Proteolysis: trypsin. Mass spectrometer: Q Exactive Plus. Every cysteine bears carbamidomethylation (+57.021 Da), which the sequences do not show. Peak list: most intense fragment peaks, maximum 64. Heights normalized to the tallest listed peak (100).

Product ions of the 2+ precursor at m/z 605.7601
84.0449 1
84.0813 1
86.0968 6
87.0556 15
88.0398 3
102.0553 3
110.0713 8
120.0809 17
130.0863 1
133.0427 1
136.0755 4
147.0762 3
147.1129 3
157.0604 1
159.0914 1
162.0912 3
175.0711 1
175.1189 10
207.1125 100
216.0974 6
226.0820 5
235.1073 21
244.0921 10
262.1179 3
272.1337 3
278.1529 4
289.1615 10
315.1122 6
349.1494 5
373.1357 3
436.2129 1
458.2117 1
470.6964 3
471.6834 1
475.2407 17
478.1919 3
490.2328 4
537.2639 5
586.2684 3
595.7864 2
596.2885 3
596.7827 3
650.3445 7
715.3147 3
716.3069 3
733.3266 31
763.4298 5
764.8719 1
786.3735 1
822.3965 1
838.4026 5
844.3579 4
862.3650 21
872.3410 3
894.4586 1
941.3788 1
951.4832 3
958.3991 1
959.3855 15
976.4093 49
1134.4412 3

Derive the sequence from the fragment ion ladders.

Precursor: m/z 605.7601; charge: 2+; neutral mass: 1209.506 Da.

y series, C-terminal residue first, counted from water plus a proton (19.018):
y1 175.1189: +156.1011 = R
y2 289.1615: +114.0426 = N
y3 475.2407: +186.0792 = W
y5 733.3266: +258.0859 = maybe E + E
y6 862.3650: +129.0384 = E
y7 976.4093: +114.0443 = N
Gap between the last y ion and the whole peptide (MH+): 234.10 = a mass that would fit A + Y, or F + S, or H + P

b fragments, read from the N-terminus, starting with one proton (1.007):
b2 235.1073: +234.1000 = a mass that would fit A + Y, or F + S, or H + P
b3 349.1494: +114.0421 = N
b4 478.1919: +129.0425 = E

The steps fix [234.1000]NE[258.0859]WNR, where a mass stands for residues that they leave open.

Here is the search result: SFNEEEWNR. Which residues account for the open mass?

- SF: calculated 234.100, observed 234.1000
- EE: calculated 258.085, observed 258.0859
Total: 1209.505 Da calculated, 1209.506 Da from the precursor.

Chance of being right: 0.99
Peaks accounted for: 84.0449: imm(E-H2O), 87.0556: imm(N), 102.0553: imm(E), 120.0809: imm(F), 159.0914: imm(W), 175.1189: y1, 207.1125: a2, 216.0974: internal NE-CO, 226.0820: internal NE-H2O, 235.1073: b2, 244.0921: internal NE, 262.1179: internal FN, 272.1337: y2-NH3, 289.1615: y2, 349.1494: b3, 373.1357: internal NEE, 458.2117: y3-NH3, 475.2407: y3, 478.1919: b4, 586.2684: y4-H2O, 715.3147: y5-H2O, 733.3266: y5, 844.3579: y6-H2O, 862.3650: y6, 958.3991: y7-H2O, 959.3855: y7-NH3, 976.4093: y7